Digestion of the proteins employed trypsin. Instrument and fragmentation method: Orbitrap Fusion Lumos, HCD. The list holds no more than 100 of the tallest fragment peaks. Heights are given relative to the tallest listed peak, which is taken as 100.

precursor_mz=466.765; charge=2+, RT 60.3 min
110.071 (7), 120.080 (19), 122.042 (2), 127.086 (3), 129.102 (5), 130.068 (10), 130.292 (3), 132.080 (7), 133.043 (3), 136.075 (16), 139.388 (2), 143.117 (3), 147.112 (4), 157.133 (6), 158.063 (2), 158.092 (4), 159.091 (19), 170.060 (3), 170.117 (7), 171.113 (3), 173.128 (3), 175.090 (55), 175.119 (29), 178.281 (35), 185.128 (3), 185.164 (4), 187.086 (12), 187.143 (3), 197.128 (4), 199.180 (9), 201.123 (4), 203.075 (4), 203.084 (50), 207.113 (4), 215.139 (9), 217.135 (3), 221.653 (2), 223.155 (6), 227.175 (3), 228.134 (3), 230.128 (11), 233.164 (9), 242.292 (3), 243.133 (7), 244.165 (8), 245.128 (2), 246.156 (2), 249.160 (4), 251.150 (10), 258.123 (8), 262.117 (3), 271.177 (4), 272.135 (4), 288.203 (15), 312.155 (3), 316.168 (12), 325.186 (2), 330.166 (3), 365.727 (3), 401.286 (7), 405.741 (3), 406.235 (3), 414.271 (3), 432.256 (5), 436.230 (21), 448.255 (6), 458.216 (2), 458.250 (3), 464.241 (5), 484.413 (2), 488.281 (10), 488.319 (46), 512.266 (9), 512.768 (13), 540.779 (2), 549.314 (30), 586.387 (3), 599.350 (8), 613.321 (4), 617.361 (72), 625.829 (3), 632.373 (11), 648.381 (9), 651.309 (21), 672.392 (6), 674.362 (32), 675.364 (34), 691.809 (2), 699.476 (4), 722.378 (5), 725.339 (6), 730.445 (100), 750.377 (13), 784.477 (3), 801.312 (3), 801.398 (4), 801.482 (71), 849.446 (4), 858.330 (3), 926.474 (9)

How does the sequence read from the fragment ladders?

Precursor m/z 466.765, charge 2+, neutral mass 931.515 Da.

y series, reading in from the C-terminus, initial value water plus a proton (19.018):
y1 175.119: +156.101 = R
y2 288.203: +113.084 = L/I
y3 401.286: +113.083 = L/I
y? 730.445: +329.159 = an unassigned stretch
y? 801.482: +71.037 = A
The gap from the last y ion to the whole peptide (MH+) is 131.04, which corresponds to M

Partial sequence: MA[gap 329.159]LLR. L = Leu or Ile.

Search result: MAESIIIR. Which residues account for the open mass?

ESI accounts for the 329.159 gap (calc. 329.159).
Whole peptide: calculated 931.516 Da, measured 931.515.

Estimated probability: 0.85
Labelled peaks: 175.119 [y1] | 288.203 [y2] | 401.286 [y3] | 730.445 [y6] | 365.727 [y6++] | 801.482 [y7] | 203.084 [b2] | 158.092 [y1-NH3] | 271.177 [y2-NH3] | 175.090 [a2] | 458.250 [p-NH3++] | 312.155 [internal ESI-H2O] | 330.166 [internal ESI]